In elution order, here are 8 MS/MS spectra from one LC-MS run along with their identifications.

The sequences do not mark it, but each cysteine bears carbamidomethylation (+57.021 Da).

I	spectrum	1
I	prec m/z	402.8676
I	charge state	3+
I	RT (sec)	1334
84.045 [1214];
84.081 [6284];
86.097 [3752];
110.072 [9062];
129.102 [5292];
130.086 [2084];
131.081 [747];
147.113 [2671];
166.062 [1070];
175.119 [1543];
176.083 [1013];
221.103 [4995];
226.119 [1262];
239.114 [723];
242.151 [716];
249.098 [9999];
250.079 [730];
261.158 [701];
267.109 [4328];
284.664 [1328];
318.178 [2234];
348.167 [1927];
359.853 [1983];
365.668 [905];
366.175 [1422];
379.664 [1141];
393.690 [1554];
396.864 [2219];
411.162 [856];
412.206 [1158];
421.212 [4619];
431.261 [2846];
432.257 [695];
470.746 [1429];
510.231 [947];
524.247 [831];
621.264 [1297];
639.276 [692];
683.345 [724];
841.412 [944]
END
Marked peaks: [(147.113, "y1"), (261.158, "y2"), (131.081, "y2(2+)"), (318.178, "y3"), (431.261, "y4"), (284.664, "y5(2+)"), (683.345, "y6"), (841.412, "y8"), (421.212, "y8(2+)"), (470.746, "y9(2+)"), (359.853, "y10(3+)"), (267.109, "b2"), (366.175, "b3"), (524.247, "b5"), (639.276, "b6"), (129.102, "y1-18"), (130.086, "y1-17"), (412.206, "y8-18(2+)"), (249.098, "b2-18"), (348.167, "b3-18"), (621.264, "b6-18"), (379.664, "b7-18(2+)"), (239.114, "a2"), (396.864, "parent-18(3+)"), (411.162, "int. GTDH"), (84.045, "immonium E-18"), (84.081, "immonium K-17"), (86.097, "immonium L/I"), (110.072, "immonium H")]
Candidate peptides:
  EHVGTDHLGNK [0.99]
PTMs: none
Chemical formula: C50H79N17O18
Calculated monoisotopic mass: 1205.5789 Da
Precursor neutral mass: 1205.581 Da

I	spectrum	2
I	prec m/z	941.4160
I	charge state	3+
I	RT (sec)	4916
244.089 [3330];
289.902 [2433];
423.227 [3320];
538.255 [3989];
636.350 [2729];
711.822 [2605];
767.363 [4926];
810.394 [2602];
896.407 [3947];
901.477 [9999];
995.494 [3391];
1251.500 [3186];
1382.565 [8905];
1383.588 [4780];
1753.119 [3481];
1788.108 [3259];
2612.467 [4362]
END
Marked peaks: [(423.227, "y3"), (538.255, "y4"), (767.363, "y6"), (896.407, "y7")]
Candidate peptides:
  LPHSVTCSLCGEVDQNEETQDFEK [0.90]
PTMs: only the fixed ones
Chemical formula: C116H180N32O46S2
Calculated monoisotopic mass: 2821.2171 Da
Precursor neutral mass: 2821.226 Da

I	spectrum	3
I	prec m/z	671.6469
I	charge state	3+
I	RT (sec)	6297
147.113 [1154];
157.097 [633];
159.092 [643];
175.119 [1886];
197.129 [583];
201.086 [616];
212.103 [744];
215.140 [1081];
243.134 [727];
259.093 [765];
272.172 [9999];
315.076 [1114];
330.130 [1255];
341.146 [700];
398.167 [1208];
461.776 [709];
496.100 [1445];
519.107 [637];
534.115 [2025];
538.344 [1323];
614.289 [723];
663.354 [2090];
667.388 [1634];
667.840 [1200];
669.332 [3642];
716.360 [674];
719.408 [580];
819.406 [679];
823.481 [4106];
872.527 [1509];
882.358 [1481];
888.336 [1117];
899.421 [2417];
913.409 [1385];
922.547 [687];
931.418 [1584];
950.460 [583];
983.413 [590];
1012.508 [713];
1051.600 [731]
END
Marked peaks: [(175.119, "y1"), (272.172, "y2"), (669.332, "y6"), (899.421, "y8"), (1012.508, "y9"), (888.336, "b7"), (983.413, "b8-18"), (341.146, "int. EPN"), (398.167, "int. PNAD")]
Candidate peptides:
  TMGFCYQILTEPNADPR [0.90]
PTMs: only the fixed ones
Chemical formula: C87H133N23O28S2
Calculated monoisotopic mass: 2011.9132 Da
Precursor neutral mass: 2011.919 Da

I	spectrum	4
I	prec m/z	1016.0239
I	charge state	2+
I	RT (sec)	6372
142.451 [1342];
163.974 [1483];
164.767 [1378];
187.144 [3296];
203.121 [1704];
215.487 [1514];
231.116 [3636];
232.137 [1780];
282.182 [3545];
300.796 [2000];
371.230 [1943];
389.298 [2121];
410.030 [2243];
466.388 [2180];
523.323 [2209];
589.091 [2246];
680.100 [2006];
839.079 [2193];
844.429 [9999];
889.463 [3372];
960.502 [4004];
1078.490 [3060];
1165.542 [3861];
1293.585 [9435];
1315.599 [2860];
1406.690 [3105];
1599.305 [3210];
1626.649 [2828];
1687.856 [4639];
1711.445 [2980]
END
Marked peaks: [(1078.490, "y10"), (1165.542, "y11"), (1293.585, "y12"), (1406.690, "y13"), (1687.856, "y16"), (844.429, "y16(2+)"), (231.116, "b2"), (203.121, "a2"), (282.182, "int. IPA"), (523.323, "int. PALIQ")]
Candidate peptides:
  MVIPALIQSDTGDSVEVTR [0.90]
PTMs: none
Chemical formula: C86H147N23O31S
Calculated monoisotopic mass: 2030.0354 Da
Precursor neutral mass: 2030.033 Da

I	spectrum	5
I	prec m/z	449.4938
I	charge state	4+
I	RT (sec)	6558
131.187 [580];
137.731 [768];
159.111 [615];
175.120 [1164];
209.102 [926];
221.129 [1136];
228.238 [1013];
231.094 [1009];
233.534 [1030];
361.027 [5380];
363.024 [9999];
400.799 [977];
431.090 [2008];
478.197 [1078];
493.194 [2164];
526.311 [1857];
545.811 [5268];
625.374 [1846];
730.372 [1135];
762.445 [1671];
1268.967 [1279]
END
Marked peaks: [(175.120, "y1"), (526.311, "y4"), (625.374, "y5"), (762.445, "y6"), (545.811, "y10(2+)"), (493.194, "b4"), (221.129, "a2")]
Candidate peptides:
  FTEDLVASVAHVLTHR [0.90]
PTMs: none
Chemical formula: C80H127N23O24
Calculated monoisotopic mass: 1793.9424 Da
Precursor neutral mass: 1793.946 Da

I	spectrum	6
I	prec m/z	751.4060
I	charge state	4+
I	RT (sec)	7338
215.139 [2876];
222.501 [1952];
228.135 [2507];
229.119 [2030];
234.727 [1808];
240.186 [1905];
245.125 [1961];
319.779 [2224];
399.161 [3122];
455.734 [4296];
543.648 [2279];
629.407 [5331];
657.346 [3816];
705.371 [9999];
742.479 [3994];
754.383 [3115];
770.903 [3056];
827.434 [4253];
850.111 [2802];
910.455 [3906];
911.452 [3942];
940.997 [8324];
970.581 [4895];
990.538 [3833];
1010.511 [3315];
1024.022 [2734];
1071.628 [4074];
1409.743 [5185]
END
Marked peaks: [(1409.743, "y12"), (705.371, "y12(2+)"), (770.903, "y13(2+)"), (827.434, "y14(2+)"), (940.997, "y17(2+)"), (990.538, "y18(2+)"), (754.383, "b7"), (910.455, "b9"), (228.135, "int. QV"), (229.119, "int. VE"), (911.452, "b9 M+1")]
Candidate peptides:
  TPQVEQAVGIVGAVIMPHNMYLHSALVK [0.90]
PTMs: none
Chemical formula: C135H220N36O37S2
Calculated monoisotopic mass: 3001.5882 Da
Precursor neutral mass: 3001.595 Da

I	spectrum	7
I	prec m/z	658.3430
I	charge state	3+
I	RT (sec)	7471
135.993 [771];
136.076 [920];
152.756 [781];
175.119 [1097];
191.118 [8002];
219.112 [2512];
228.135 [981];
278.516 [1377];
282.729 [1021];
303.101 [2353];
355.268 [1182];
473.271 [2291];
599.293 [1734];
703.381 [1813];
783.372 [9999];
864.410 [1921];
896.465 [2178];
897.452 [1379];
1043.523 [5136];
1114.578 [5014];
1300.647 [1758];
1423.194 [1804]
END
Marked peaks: [(175.119, "y1"), (783.372, "y7"), (896.465, "y8"), (1043.523, "y9"), (1114.578, "y10"), (1300.647, "y11"), (219.112, "b2"), (191.118, "a2"), (228.135, "int. LN")]
Candidate peptides:
  AFLGGLNWAFIGVDEAHR [0.90]
PTMs: none
Chemical formula: C92H133N25O24
Calculated monoisotopic mass: 1971.9955 Da
Precursor neutral mass: 1972.007 Da

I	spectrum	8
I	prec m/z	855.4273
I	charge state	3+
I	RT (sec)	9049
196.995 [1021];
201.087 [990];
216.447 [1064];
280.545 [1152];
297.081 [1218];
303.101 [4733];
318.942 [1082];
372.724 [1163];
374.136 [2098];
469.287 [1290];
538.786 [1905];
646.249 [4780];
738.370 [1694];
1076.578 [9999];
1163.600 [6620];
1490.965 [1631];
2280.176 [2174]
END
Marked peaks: [(738.370, "y6"), (1076.578, "y9"), (538.786, "y9(2+)"), (1163.600, "y10"), (303.101, "b2"), (374.136, "b3"), (646.249, "b6"), (201.087, "int. EA")]
Candidate peptides:
  [Acetyl]-MEASQGLAEVETLSPQLAESYLR [0.90]
PTMs: acetylation on the N-terminus
Chemical formula: C110H178N28O40S
Calculated monoisotopic mass: 2563.2476 Da
Precursor neutral mass: 2563.260 Da

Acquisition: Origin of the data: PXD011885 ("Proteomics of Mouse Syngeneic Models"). The analysed material came from Mus musculus. Ten commonly used mouse syngeneic tumor models were characterised by proteomics, alongside genomics and transcriptomics, to compare them with human tumors for immuno-oncology model selection. Cells grown in vitro and tumors grown in immunocompetent strain-matched mice were split into membrane-enriched and soluble fractions. These runs are membrane fractions, one per model. Conditions of this sample: strain: MC38; tumor type: colorectal cancer; extract: membrane-enriched fraction. Digested with trypsin. MS2 spectra: HCD, acquired on Q Exactive.